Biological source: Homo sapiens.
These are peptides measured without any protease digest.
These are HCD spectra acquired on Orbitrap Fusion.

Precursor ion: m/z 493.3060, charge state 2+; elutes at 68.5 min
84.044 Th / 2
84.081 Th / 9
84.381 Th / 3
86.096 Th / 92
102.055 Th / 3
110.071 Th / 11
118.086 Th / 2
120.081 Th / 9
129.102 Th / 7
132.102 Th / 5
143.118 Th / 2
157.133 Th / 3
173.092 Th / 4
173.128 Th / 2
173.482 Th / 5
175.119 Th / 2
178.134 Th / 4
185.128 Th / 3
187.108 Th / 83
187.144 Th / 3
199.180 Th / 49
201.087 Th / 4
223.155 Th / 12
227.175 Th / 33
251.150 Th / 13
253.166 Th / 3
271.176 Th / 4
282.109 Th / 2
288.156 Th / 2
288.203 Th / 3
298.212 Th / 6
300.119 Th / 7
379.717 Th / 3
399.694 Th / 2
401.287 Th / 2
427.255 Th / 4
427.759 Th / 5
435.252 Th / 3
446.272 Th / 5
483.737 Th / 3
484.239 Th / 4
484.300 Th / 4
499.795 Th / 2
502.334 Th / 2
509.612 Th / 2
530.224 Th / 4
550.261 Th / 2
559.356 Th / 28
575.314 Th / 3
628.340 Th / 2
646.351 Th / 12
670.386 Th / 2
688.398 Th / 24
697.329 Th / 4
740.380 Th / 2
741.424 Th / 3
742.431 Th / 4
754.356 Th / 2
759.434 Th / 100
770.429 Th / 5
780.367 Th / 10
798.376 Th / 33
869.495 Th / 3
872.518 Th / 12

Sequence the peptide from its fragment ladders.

Neutral precursor mass: 984.597 Da, from m/z 493.3060 at charge 2+.

y series (read from the C-terminus; start 19.018, water plus a proton):
y1 132.102: +113.084 = L/I
y2 288.203: +156.101 = R
y3 401.287: +113.084 = L/I
y4 502.334: +101.047 = T
y5 559.356: +57.022 = G
y6 688.398: +129.042 = E
y7 759.434: +71.036 = A
y8 872.518: +113.084 = L/I
From the end of the y ladder to the whole peptide (MH+): 113.09 = L/I

b ladder, starting at 1.007 for a proton, read from the N-terminus:
b2 227.175: +226.168 = a mass that would fit L/I + L/I
b3 298.212: +71.037 = A
b4 427.255: +129.043 = E

Match: LLAEGTLRL, calculated mass 984.597 Da. Telling L from I takes more than these masses.

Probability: 99%
Fragment assignments:
- y1 +L, 132.102
- y2 +R, 288.203
- y3 +L, 401.287
- y4 +T, 502.334
- y5 +G, 559.356
- y6 +E, 688.398
- y7 +A, 759.434
- y8 +L, 872.518
- b2 +LL, 227.175
- b3 +A, 298.212
- b4 +E, 427.255
- b8^2, 427.759
- y2-17, 271.176
- y6-18, 670.386
- y7-18, 741.424
- a2, 199.180
- prec-18^2, 484.300
- internal-LA-28, 157.133
- internal-AE-28, 173.092
- internal-LA, 185.128
- internal-AE, 201.087
- Imm-E-18, 84.044
- Imm-L/I, 86.096
- Imm-E, 102.055